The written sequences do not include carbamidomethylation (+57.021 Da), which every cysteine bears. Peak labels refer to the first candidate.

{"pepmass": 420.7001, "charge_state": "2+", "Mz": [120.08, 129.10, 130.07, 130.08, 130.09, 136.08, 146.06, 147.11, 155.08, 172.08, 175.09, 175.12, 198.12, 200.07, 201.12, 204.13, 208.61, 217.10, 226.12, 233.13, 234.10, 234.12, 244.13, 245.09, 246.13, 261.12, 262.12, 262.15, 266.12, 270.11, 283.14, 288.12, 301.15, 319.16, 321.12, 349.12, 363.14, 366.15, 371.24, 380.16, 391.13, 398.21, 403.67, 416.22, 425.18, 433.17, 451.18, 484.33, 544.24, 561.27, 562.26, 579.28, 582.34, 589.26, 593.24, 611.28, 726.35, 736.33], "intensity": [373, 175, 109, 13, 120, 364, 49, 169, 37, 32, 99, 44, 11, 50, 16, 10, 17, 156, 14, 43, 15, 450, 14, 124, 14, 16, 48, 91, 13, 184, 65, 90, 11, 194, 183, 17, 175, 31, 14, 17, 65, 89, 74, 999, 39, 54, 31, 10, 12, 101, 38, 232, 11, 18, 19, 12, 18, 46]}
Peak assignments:
- 147.11: y1
- 319.16: y3
- 416.22: y4
- 208.61: y4²⁺
- 579.28: y5
- 726.35: y6
- 262.12: b2
- 425.18: b3
- 129.10: y1-H2O
- 130.09: y1-NH3
- 244.13: y2-H2O
- 301.15: y3-H2O
- 398.21: y4-H2O
- 561.27: y5-H2O
- 245.09: b2-NH3
- 234.12: a2
- 155.08: internal-PG
- 233.13: internal-YP-CO
- 261.12: internal-YP
- 270.11: internal-PGD
- 433.17: internal-YPGD
- 120.08: F immonium
- 136.08: Y immonium
Best candidate: NFYPGDK
Reliability: near certain
Modifications: none
Bonds covered: 5 of 6
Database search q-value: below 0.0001
Order taken from the database: G5-D6

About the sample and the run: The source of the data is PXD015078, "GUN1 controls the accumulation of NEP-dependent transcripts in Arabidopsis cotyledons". The sample comes from Arabidopsis thaliana. Experimental condition: strain: Col-0; genotype: wild type; material: seedlings (cotyledons); treatment: lincomycin; time: 6 days after sowing; extract: soluble protein fraction. The digestion used trypsin. Data acquired on Q Exactive.